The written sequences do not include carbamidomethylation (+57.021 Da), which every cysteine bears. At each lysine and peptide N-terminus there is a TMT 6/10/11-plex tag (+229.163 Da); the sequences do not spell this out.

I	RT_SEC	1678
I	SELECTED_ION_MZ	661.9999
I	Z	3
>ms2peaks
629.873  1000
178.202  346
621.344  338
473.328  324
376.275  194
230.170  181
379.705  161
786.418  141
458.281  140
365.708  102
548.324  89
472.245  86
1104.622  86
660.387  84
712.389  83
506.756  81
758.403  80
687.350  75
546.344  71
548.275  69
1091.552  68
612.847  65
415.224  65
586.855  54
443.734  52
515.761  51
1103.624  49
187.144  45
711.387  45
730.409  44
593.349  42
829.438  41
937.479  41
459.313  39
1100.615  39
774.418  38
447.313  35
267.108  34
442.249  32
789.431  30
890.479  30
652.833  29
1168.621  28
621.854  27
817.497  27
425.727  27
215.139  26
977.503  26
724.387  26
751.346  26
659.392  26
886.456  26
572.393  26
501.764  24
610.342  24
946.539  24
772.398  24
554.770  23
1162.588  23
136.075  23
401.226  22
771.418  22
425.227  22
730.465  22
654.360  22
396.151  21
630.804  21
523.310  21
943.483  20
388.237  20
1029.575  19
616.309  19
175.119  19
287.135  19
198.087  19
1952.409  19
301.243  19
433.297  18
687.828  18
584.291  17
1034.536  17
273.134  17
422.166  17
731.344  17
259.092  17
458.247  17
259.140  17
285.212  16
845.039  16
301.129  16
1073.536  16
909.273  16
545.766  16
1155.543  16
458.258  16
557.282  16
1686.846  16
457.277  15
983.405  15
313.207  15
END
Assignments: y1 at 376.28, y2 at 523.31, y3 at 610.34, y4 at 724.39, y9 at 1155.54, b2 at 458.28, b3 at 621.34, b4 at 758.40, b4^2 at 379.71, b5 at 829.44, b5^2 at 415.22, b6 at 886.46, b6^2 at 443.73, b7 at 943.48, b7^2 at 472.25, b8^2 at 515.76, b10^2 at 630.80, b11^2 at 687.83, b12^2 at 731.34, y2-CH4SO at 459.31, y3-CH4SO at 546.34, y4-CH4SO at 660.39, y5-CH4SO at 789.43, y6-CH4SO at 890.48, y7-CH4SO at 977.50, y8-CH4SO at 1034.54, y9-CH4SO at 1091.55, y10-CH4SO at 1162.59, b8-H2O^2 at 506.76, b9-H2O^2 at 557.28, a1 at 301.24, a3 at 593.35, a4 at 730.41, imm(Y) at 136.08, whole tag at 230.17
Candidate sequences:
* VEYHAGGSTQ(deam)NSM(ox)K: 0.90
Precursor mass error: +0.3 ppm | Matched intensity: 37% | Source protein: Adenosine kinase (Adk, P55264) | Protein positions: 74-87 | Species: Mus musculus | Precursor neutral mass: 1982.978 Da

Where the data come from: The origin of the sample is Mus musculus. Recorded for this sample: run type: fraction series; material: liver; genotype: Hlcs floxed; time: 24 h fasted; tmt mix: eGFP-injected control and iCre-injected Hlcs liver knockout; fraction: 16. Digestion was done with trypsin. The measurements used Orbitrap Fusion Lumos as the mass spectrometer and HCD for fragmentation.